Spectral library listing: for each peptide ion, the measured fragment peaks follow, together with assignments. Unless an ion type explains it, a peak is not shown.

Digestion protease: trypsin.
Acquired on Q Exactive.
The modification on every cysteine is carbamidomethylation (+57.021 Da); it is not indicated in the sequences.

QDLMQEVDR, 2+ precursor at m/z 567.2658
101.071 ... 263 <a1>
104.053 ... 369 <immonium M>
158.092 ... 101 <y1-NH3>
175.118 ... 801 <y1>
216.097 ... 136 <a2>
226.082 ... 585 <b2-H2O>
227.066 ... 162 <b2-NH3>
244.092 ... 463 <b2>
258.107 ... 73 <QE internal>
260.106 ... 113 <MQ internal>
273.118 ... 136 <y2-NH3>
290.146 ... 225 <y2>
314.656 ... 81 <y5-H2O(2+)>
339.165 ... 233 <b3-H2O>
340.149 ... 286 <b3-NH3>
357.176 ... 288 <b3>
389.213 ... 333 <y3>
500.246 ... 77 <y4-H2O>
518.255 ... 664 <y4>
558.260 ... 659 <precursor-H2O(2+)>
628.306 ... 178 <y5-H2O>
629.288 ... 445 <y5-NH3>
646.314 ... 999 <y5>
777.354 ... 871 <y6>
890.438 ... 604 <y7>
1005.467 ... 206 <y8>
Match confidence: 0.99

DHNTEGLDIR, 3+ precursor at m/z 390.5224
102.055 ... 224 <immonium E>
110.071 ... 105 <immonium H>
143.118 ... 139 <GL-CO internal>
158.092 ... 63 <y1-NH3>
171.112 ... 42 <GL internal>
175.119 ... 298 <y1>
201.123 ... 126 <LD-CO internal>
225.098 ... 45 <a2>
229.118 ... 35 <LD internal>
252.109 ... 54 <HN internal>
253.092 ... 427 <b2>
271.175 ... 62 <y2-NH3>
286.139 ... 37 <GLD internal>
288.202 ... 999 <y2>
349.125 ... 44 <b3-H2O>
367.135 ... 172 <b3>
403.229 ... 411 <y3>
450.173 ... 100 <b4-H2O>
468.183 ... 173 <b4>
516.312 ... 45 <y4>
573.335 ... 272 <y5>
636.237 ... 37 <b6-H2O>
637.223 ... 31 <b6-NH3>
654.245 ... 72 <b6>
Match confidence: 0.99

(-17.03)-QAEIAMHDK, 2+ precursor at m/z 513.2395
102.055 ... 375 <immonium E>
110.072 ... 332 <immonium H>
129.102 ... 163 <y1-H2O>
130.086 ... 107 <y1-NH3>
147.113 ... 181 <y1>
155.081 ... 271 <a2>
183.076 ... 290 <b2>
253.092 ... 230 <HD internal>
262.138 ... 195 <y2>
269.106 ... 179 <MH internal>
284.123 ... 119 <a3>
312.119 ... 221 <b3>
340.143 ... 170 <AMH internal>
381.188 ... 57 <y3-H2O>
397.208 ... 121 <a4>
399.198 ... 504 <y3>
425.201 ... 187 <b4>
530.238 ... 358 <y4>
601.275 ... 999 <y5>
714.357 ... 294 <y6>
Match confidence: 0.99

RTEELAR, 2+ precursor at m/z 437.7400
102.055 ... 127 <immonium E>
112.087 ... 225 <immonium R-NH3>
157.108 ... 152 <y1-H2O>
158.092 ... 393 <y1-NH3>
175.119 ... 999 <y1>
229.128 ... 146 <y2-NH3>
359.240 ... 184 <y3>
387.196 ... 136 <b3>
428.734 ... 200 <precursor-H2O(2+)>
429.227 ... 814 <precursor-NH3(2+)>
488.281 ... 134 <y4>
499.210 ... 161 <b4-NH3>
516.241 ... 478 <b4>
601.326 ... 87 <a5>
612.297 ... 101 <b5-NH3>
617.322 ... 179 <y5>
629.322 ... 358 <b5>
672.369 ... 212 <a6>
700.359 ... 294 <b6>
718.371 ... 395 <y6>
Match confidence: 0.99

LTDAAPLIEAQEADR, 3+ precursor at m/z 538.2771
101.071 ... 143 <immonium Q>
102.055 ... 261 <immonium E>
175.119 ... 870 <y1>
183.149 ... 292 <PL-CO internal>
187.071 ... 183 <DA internal>
187.144 ... 251 <a2>
200.103 ... 145 <AQ internal>
211.144 ... 469 <PL internal>
215.138 ... 276 <b2>
243.134 ... 141 <IE internal>
288.117 ... 207 <TDA internal>
290.146 ... 132 <y2>
324.228 ... 139 <PLI internal>
353.218 ... 129 <AAPL internal>
359.156 ... 144 <TDAA internal>
361.182 ... 410 <y3>
453.269 ... 124 <PLIE internal>
472.241 ... 292 <b5>
490.225 ... 511 <y4>
569.292 ... 145 <b6>
601.258 ... 209 <y5-NH3>
618.283 ... 433 <y5>
682.375 ... 328 <b7>
689.319 ... 785 <y6>
800.349 ... 219 <y7-H2O>
818.360 ... 999 <y7>
931.449 ... 300 <y8>
1141.579 ... 144 <y10>
Match confidence: 0.99